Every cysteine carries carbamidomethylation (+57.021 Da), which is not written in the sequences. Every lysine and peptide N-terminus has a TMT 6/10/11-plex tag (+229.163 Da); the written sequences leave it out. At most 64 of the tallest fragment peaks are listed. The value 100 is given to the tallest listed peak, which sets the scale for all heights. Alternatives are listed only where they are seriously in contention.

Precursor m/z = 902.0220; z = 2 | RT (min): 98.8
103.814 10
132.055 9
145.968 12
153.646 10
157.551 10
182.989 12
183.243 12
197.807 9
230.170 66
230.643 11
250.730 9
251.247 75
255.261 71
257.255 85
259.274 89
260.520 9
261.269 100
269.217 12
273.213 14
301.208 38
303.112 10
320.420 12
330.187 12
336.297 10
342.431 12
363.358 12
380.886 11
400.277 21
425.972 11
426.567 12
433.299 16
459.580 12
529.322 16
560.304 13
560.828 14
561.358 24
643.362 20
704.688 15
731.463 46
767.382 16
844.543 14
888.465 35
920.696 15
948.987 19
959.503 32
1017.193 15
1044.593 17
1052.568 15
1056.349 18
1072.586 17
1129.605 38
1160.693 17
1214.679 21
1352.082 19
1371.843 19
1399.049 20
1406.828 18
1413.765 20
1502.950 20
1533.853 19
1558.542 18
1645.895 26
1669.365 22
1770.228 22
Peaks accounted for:
y(2)+ +GK	433.30
y(3)+ +Q	561.36
y(5)+ +GI	731.46
y(6)+ +I	844.54
y(10)+	1160.69
b(1)+ +A	301.21
b(2)+ +V	400.28
b(3)+ +E	529.32
b(4)+ +N	643.36
b(7)+ +SGT	888.47
b(8)+ +A	959.50
b(9)+ +I	1072.59
b(10)+ +G	1129.61
a(1)+	273.21
a(9)+	1044.59
intact tag	230.17
Peptide: AVENSGTAIGIQGK (99%)
Formula: C72[13C]8H137N19[15N]2O25 | Calculated monoisotopic mass: 1802.0304 Da | Share of listed intensity explained: 29% | Bond coverage: 10 of 13 | From protein: Proteasome subunit alpha type (MGAL_10B021000, A0A8B6CYK1) | Location: 30-43 | Organism: Mytilus galloprovincialis | Order not shown by the fragments: S5-T7, G13-K14

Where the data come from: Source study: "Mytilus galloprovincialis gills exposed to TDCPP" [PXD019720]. The material is from Mytilus galloprovincialis. Sample details: run type: fraction series; material: gills; mixed conditions: control, solvent control (acetone) and TDCPP 10 µg/L at 7 and 28 days; extract: high pH reversed-phase peptide fraction; fraction: fraction 5. Digestion was done with trypsin. Instrument for these spectra: LTQ Orbitrap Elite.